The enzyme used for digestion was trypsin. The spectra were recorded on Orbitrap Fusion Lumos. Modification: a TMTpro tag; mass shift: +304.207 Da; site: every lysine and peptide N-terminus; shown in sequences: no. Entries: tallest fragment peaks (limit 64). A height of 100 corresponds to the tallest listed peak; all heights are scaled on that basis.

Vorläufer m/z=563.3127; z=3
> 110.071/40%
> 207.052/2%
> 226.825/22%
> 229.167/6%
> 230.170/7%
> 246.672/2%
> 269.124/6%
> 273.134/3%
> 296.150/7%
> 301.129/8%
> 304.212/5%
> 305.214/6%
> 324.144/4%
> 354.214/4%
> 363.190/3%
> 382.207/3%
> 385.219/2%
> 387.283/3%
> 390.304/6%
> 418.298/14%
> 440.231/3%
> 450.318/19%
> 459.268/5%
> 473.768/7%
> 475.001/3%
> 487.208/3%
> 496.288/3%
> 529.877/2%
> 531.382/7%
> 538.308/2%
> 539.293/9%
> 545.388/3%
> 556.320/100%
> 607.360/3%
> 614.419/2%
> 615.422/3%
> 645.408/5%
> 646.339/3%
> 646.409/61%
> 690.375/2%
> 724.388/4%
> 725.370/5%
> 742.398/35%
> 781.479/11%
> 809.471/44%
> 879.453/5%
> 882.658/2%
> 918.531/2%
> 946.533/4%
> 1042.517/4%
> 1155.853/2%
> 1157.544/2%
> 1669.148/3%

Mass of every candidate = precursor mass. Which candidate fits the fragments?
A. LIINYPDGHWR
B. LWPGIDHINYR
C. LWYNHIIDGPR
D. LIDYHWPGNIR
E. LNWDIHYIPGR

D, that is, LIDYHWPGNIR.

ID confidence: 0.99
Fragment annotation:
459.27 y4
556.32 y5
742.40 y6
879.45 y7
440.23 y7++
1042.52 y8
1157.54 y9
418.30 b1
531.38 b2
646.41 b3
809.47 b4
946.53 b5
473.77 b5++
385.22 y3-NH3
539.29 y5-NH3
725.37 y6-NH3
363.19 y6-NH3++
390.30 a1
781.48 a4
918.53 a5
269.12 internal PGN
273.13 internal YH-CO
296.15 internal HW-CO
301.13 internal YH
324.14 internal HW
382.21 internal PGNI
487.21 internal YHW
110.07 immonium H
305.21 cleaved tag